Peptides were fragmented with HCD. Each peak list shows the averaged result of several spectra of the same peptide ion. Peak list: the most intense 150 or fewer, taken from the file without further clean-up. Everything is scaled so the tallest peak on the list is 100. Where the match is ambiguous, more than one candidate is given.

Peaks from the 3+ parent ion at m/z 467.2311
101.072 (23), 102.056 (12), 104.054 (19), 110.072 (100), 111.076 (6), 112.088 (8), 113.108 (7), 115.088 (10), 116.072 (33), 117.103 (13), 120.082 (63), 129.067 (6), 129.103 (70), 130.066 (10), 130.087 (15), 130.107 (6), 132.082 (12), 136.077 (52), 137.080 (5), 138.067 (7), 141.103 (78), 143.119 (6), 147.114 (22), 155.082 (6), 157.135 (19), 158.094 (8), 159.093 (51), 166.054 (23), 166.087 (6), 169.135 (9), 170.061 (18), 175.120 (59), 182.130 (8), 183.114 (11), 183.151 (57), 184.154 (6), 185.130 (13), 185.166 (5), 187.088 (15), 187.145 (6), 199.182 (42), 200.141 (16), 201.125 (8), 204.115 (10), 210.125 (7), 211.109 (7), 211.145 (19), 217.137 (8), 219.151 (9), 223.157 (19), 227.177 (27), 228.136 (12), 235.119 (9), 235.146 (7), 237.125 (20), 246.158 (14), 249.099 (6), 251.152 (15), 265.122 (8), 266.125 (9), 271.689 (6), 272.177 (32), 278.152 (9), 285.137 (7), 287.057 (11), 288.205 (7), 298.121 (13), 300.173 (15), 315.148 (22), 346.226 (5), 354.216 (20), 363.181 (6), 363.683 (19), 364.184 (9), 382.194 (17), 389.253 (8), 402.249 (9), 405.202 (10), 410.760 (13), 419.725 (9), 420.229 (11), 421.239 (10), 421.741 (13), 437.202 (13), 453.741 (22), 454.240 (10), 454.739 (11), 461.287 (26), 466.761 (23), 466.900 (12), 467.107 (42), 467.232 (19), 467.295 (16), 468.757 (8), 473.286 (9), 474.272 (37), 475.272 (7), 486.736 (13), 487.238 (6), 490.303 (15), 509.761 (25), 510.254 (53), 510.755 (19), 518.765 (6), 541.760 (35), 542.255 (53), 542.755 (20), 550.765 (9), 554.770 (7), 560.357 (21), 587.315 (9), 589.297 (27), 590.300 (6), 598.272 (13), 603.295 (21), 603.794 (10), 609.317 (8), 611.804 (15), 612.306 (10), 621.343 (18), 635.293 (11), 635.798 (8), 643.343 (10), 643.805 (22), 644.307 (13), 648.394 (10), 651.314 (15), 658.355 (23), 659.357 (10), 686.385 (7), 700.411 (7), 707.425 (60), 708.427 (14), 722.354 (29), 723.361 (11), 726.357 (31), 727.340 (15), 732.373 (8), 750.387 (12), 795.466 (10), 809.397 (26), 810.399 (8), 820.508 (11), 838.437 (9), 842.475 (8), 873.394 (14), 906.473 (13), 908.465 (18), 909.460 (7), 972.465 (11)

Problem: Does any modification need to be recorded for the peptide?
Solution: Yep: oxidation on M5.

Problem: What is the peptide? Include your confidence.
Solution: IWQVM[Oxidation]HDGIER (prob. 99%)

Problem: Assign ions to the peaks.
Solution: 110.072 is H immonium | 175.120 is y1 | 542.255 is y9-NH3++ | 159.093 is W immonium | 474.272 is y4 | 541.760 is y9-H2O++ | 272.177 is a2 | 726.357 is y6 | 589.297 is y5 | 809.397 is y7-CH4SO | 101.072 is Q immonium | 643.805 is y10++ | 542.755 is y9-NH3++ 13C | 467.232 is parent+++ | 363.683 is y6++ | 104.054 is M immonium | 908.465 is y8-CH4SO | 611.804 is y10-CH4SO++ | 300.173 is b2 | 873.394 is y7 | 486.736 is y8++ | 437.202 is y7++ | 644.307 is y10++ 13C | 102.056 is E immonium | 635.293 is y10-NH3++ | 454.739 is y8-CH4SO++ | 972.465 is y8 | 612.306 is y10-CH4SO++ 13C | 405.202 is y7-CH4SO++ | 550.765 is y9++ | 364.184 is y6++ 13C | 112.088 is R-NH3 immonium | 810.399 is y7-CH4SO 13C | 635.798 is y10-NH3++ 13C | 158.094 is y1-NH3 | 475.272 is y4 13C | 909.460 is y8-CH4SO 13C | 111.076 is H immonium 13C | 518.765 is y9-CH4SO++ | 487.238 is y8++ 13C | 590.300 is y5 13C

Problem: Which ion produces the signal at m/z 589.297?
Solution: The annotation at m/z 589.297 is y5, which stands for the last 5 residues (DGIER), charge 1+.

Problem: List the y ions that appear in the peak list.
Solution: y1, y4, y5, y6, y7, y8, y9 and y10.

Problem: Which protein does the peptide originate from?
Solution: L-serine dehydratase TdcG (tdcG, P42630), residues 212 to 222.